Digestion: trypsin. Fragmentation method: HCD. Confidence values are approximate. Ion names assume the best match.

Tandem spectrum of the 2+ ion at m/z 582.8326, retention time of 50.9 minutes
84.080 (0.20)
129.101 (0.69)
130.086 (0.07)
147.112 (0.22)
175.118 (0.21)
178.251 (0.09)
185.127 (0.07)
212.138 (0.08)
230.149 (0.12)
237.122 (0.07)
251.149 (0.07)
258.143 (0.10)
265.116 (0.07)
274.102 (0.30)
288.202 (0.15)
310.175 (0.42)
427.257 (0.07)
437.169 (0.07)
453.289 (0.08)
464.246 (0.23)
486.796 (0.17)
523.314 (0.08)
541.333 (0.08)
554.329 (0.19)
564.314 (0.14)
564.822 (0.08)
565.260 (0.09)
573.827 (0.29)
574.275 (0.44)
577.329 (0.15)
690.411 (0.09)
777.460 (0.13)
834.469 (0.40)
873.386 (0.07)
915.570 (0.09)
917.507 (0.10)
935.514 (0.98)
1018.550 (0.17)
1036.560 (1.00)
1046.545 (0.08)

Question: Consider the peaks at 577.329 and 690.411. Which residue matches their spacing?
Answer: gap=113.082; residue=leucine or isoleucine (L/I); residue mass=113.084

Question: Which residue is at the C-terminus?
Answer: Arginine, R.

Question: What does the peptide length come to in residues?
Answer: 11 residues long.

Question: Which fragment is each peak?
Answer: y1 = 175.12 | y4 = 464.25 | y5 = 577.33 | y6 = 690.41 | y8 = 834.47 | y9 = 935.51 | y10 = 1036.56 | b2 = 230.15 | y9-H2O = 917.51 | y10-H2O = 1018.55 | b2-H2O = 212.14 | p-H2O^2 = 573.83 | internal GSL = 258.14 | imm K-NH3 = 84.08

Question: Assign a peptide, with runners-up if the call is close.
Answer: KTTGSLITSTR
Conf.: 99%

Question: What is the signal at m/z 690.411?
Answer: m/z 690.411 is due to y6, that is, the last 6 residues (LITSTR), charge 1+.

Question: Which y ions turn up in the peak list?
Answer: y1, y4, y5, y6, y8, y9 and y10.

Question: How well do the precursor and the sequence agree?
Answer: Error -0.3 ppm vs. calculated m/z 582.8328.

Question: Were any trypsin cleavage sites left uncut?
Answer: 1 in total, after K1.